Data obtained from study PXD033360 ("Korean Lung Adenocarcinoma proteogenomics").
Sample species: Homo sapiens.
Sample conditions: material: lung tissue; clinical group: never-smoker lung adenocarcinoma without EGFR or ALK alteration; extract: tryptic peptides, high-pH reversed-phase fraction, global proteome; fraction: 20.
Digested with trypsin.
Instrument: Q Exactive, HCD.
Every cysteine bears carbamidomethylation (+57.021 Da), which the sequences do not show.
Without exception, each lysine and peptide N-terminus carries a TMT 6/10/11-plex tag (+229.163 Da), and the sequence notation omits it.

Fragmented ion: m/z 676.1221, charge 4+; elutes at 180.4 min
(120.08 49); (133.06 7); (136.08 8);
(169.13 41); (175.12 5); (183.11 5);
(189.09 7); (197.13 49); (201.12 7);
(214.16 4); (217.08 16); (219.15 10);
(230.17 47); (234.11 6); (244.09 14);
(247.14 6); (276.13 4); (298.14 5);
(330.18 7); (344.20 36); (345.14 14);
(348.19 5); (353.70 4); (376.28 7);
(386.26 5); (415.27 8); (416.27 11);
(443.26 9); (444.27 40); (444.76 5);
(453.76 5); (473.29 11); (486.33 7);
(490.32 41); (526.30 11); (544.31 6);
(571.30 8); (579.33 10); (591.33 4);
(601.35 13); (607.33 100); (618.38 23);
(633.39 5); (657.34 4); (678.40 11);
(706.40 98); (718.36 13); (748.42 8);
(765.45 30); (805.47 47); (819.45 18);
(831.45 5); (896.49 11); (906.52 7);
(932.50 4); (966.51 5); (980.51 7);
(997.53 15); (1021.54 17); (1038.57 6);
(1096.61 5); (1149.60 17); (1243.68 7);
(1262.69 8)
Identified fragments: 133.06: y1 +N | 490.32: y2 +K | 618.38: y3 +Q | 765.45: y4 +F | 896.49: y5 +M | 997.53: y6 +T | 1096.61: y7 +V | 1243.68: y8 +F | 444.27: b2 +DV | 607.33: b3 +Y | 706.40: b4 +V | 805.47: b5 +V | 906.52: b6 +T | 1021.54: b7 +D | 1149.60: b8 +Q | 1262.69: b9 +I | 473.29: y2-NH3 | 601.35: y3-NH3 | 748.42: y4-NH3 | 980.51: y6-NH3 | 416.27: a2 | 579.33: a3 | 678.40: a4 | 169.13: internal PV-CO | 183.11: internal VT-H2O | 189.09: internal TD-CO | 197.13: internal PV | 201.12: internal VT | 217.08: internal TD | 219.15: internal VF-CO | 244.09: internal DQ | 247.14: internal VF | 276.13: internal FQ | 330.18: internal FVT-H2O | 344.20: internal PVF | 345.14: internal TDQ | 348.19: internal FVT | 443.26: internal PVFV | 486.33: internal QK | 544.31: internal PVFVT | 633.39: internal FQK | 120.08: F immonium | 136.08: Y immonium | 230.17: tag ion
Top candidate: DVYVVTDQIPVFVTMFQKN - 99%
PTMs: only the fixed ones
Elemental formula: C120[13C]8H199N25[15N]2O34S
Calculated mass: 2700.4603 Da
Bonds covered: 16 of 18
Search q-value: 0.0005
Protein match: Transmembrane glycoprotein NMB (GPNMB, Q14956)
Organism: Homo sapiens
Order not shown by the fragments: D1-V2, P10-V11